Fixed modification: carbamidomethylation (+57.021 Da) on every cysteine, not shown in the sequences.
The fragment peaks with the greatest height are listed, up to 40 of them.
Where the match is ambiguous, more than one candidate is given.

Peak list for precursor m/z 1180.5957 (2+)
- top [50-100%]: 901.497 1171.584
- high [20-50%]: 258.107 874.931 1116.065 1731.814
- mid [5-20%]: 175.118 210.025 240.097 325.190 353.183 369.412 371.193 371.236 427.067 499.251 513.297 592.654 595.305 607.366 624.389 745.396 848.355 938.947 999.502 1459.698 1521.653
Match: not identified

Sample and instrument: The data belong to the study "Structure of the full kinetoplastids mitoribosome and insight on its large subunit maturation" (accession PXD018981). The study's record names Leishmania tarentolae and Trypanosoma cruzi cruzi. The instrument used was Q Exactive.